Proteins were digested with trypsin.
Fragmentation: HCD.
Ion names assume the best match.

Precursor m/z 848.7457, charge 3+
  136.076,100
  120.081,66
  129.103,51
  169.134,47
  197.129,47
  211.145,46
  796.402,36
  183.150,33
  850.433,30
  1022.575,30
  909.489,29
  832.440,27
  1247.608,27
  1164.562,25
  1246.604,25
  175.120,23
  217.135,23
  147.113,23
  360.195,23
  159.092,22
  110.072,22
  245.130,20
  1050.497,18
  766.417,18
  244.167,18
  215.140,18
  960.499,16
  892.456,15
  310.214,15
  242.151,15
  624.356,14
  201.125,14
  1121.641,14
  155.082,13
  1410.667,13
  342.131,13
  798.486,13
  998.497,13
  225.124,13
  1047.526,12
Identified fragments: 120.081 (Imm-F), 129.103 (y_1-H2O), 147.113 (y_1), 159.092 (Imm-W), 225.124 (b_2-NH3), 242.151 (b_2), 244.167 (y_2), 342.131 (int PED), 832.440 (y_7), 960.499 (y_9), 1047.526 (y_10), 1410.667 (b_12)
Potential peptides:
1. QLIFTFPEDAM[Oxidation]TSSGAPFWSAPK 0.75
2. QLIFTFPEDSMTSSGAPFWSAPK 0.05
More than one sequence is compatible with the scan.